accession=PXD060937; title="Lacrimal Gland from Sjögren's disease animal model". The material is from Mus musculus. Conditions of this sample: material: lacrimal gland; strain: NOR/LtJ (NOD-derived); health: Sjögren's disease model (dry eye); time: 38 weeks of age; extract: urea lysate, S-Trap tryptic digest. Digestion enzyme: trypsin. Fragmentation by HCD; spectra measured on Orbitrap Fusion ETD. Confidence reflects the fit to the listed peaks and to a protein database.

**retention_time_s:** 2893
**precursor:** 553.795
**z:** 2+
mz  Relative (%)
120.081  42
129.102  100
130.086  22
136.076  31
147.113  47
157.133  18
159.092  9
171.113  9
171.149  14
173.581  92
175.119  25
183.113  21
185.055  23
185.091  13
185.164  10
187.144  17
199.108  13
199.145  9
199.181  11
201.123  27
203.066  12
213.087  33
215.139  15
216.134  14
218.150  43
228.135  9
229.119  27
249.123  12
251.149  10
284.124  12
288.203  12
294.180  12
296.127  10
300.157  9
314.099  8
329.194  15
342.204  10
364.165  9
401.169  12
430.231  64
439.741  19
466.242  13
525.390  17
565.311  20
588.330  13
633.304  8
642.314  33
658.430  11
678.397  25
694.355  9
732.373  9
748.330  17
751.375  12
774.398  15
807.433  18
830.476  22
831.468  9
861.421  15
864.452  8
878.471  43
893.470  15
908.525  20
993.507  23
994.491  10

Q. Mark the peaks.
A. y1 (175.119), y3 (466.242), y4 (565.311), y5 (678.397), y6 (807.433), y7 (878.471), y7++ (439.741), y8 (993.507), b2 (229.119), b3 (300.157), a2 (201.123), int(ELV) (342.204), imm Y (136.076)

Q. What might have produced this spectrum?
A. LDAELVQYR
Reliability: 99%

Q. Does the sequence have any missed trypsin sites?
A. None present.

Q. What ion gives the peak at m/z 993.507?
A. The m/z 993.507 peak is y8, meaning the last 8 residues (DAELVQYR), charge 1+.

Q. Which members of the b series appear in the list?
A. b2 and b3.